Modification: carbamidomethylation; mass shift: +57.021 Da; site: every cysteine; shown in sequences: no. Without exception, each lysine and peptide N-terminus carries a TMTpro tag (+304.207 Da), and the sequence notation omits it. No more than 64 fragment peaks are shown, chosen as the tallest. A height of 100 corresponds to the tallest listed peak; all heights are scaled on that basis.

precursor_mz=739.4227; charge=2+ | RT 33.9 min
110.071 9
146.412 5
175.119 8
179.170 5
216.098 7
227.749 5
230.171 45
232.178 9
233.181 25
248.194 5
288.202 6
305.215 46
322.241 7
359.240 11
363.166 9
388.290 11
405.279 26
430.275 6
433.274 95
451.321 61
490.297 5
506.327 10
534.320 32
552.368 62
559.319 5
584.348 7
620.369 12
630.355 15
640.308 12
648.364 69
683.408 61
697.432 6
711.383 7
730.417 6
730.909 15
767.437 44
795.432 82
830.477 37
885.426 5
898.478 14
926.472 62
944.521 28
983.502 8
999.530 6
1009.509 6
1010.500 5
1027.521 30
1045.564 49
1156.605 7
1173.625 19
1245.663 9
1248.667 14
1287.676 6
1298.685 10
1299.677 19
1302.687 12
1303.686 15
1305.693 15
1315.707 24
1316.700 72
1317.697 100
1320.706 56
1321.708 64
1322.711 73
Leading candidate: QTNFMTK (99%)
Calculated mass: 1476.8256 Da | Error: +3.6 ppm | Share of listed intensity explained: 55% | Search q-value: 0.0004 | Taxon: Homo sapiens | Residues the ladder does not order: none
Explained peaks:
110.071 9 unassigned
146.412 5 unassigned
175.119 8 unassigned
179.170 5 unassigned
216.098 7 internal-TN
227.749 5 unassigned
230.171 45 unassigned
232.178 9 unassigned
233.181 25 unassigned
248.194 5 unassigned
288.202 6 unassigned
305.215 46 tag ion
322.241 7 unassigned
359.240 11 unassigned
363.166 9 internal-TNF
388.290 11 unassigned
405.279 26 a1
430.275 6 unassigned
433.274 95 b1
451.321 61 y1
490.297 5 unassigned
506.327 10 a2
534.320 32 b2
552.368 62 y2
559.319 5 unassigned
584.348 7 unassigned
620.369 12 a3
630.355 15 b3-H2O
640.308 12 unassigned
648.364 69 b3
683.408 61 y3
697.432 6 unassigned
711.383 7 unassigned
730.417 6 parent-H2O 2+
730.909 15 parent-NH3 2+
767.437 44 a4
795.432 82 b4
830.477 37 y4
885.426 5 unassigned
898.478 14 a5
926.472 62 b5
944.521 28 y5
983.502 8 unassigned
999.530 6 a6
1009.509 6 b6-H2O
1010.500 5 b6-NH3
1027.521 30 b6
1045.564 49 y6
1156.605 7 unassigned
1173.625 19 unassigned
1245.663 9 unassigned
1248.667 14 unassigned
1287.676 6 unassigned
1298.685 10 unassigned
1299.677 19 unassigned
1302.687 12 unassigned
1303.686 15 unassigned
1305.693 15 unassigned
1315.707 24 unassigned
1316.700 72 unassigned
1317.697 100 unassigned
1320.706 56 unassigned
1321.708 64 unassigned
1322.711 73 unassigned

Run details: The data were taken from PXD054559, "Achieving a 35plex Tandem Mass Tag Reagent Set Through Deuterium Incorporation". Sample from Homo sapiens. Proteins were proteolysed with trypsin. Which fragmentation method? HCD.